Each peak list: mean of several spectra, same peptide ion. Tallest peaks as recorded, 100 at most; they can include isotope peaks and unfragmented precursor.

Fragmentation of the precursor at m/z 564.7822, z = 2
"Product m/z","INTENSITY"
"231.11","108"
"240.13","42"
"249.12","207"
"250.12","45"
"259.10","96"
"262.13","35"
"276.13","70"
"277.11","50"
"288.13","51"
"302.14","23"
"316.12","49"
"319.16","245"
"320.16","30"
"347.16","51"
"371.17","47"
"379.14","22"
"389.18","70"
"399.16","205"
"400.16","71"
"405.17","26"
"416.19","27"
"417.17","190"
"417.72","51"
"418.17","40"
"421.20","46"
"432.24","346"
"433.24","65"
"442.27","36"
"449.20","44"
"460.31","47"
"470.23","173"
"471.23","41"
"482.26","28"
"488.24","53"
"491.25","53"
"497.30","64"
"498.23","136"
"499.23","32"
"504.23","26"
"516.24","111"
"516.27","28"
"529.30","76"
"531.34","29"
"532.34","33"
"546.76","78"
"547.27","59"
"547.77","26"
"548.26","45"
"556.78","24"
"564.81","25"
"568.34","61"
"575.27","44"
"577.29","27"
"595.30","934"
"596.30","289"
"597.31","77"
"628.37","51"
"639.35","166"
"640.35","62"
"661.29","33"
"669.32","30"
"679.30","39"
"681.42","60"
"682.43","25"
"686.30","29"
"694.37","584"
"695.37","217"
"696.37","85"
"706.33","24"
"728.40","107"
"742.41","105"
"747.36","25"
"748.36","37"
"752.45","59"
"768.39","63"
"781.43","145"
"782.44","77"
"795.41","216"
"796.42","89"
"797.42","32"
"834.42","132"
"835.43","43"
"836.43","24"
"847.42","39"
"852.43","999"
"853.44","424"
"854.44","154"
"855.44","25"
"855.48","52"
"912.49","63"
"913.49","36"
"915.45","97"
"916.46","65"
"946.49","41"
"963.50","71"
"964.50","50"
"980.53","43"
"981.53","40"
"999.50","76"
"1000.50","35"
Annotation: 249.12 -> a2; 250.12 -> a2 isotope; 259.10 -> b2-H2O; 262.13 -> y2; 277.11 -> b2; 316.12 -> b3-H2O; 319.16 -> y3; 320.16 -> y3 isotope; 417.17 -> b4-H2O; 417.72 -> y8-H2O 2+; 418.17 -> b4-H2O isotope; 421.20 -> int GTVY; 432.24 -> y4; 433.24 -> int VYLG; 449.20 -> int YLGD; 491.25 -> y9-H2O 2+; 516.24 -> b5-H2O; 577.29 -> y5-H2O; 595.30 -> y5; 596.30 -> y5 isotope; 597.31 -> y5 2nd isotope; 679.30 -> b6-H2O; 694.37 -> y6; 695.37 -> y6 isotope; 696.37 -> y6 2nd isotope; 795.41 -> y7; 796.42 -> y7 isotope; 797.42 -> y7 2nd isotope; 834.42 -> y8-H2O; 835.43 -> y8-H2O isotope; 836.43 -> y8-H2O 2nd isotope; 852.43 -> y8; 853.44 -> y8 isotope; 854.44 -> y8 2nd isotope; 855.44 -> y8 3rd isotope; 999.50 -> y9; 1000.50 -> y9 isotope
Proposed peptides:
#1 EFGTVYLGDK (99%)
Modifications: none
Calculated mass: 1127.5499 Da
Matched intensity: 63%
Backbone bonds with an ion: 8 of 9
Order not fixed by the main ion series: D9-K10

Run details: Sample: Zea mays. Ion dissociation was performed by CID.